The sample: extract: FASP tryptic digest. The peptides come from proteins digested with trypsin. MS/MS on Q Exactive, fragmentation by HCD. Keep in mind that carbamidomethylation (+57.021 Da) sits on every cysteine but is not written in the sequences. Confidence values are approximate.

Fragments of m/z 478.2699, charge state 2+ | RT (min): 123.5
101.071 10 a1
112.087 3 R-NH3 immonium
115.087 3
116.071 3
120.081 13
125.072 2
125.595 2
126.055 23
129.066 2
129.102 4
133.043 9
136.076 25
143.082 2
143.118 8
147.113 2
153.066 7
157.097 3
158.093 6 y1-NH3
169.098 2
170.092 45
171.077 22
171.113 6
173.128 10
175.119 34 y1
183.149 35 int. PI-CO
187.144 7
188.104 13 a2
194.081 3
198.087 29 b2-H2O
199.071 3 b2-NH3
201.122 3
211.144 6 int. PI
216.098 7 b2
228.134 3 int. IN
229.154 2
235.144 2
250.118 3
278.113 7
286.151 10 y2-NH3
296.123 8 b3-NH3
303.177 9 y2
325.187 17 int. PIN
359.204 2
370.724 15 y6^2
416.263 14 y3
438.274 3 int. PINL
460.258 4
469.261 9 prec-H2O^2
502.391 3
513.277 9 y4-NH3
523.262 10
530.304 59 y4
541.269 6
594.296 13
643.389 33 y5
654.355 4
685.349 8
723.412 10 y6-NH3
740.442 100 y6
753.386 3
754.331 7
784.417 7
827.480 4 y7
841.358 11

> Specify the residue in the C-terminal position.
Arginine, i.e. R.

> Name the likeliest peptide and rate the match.
QSPINLQR
How sure: 0.99
Also possible: none found

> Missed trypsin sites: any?
Zero.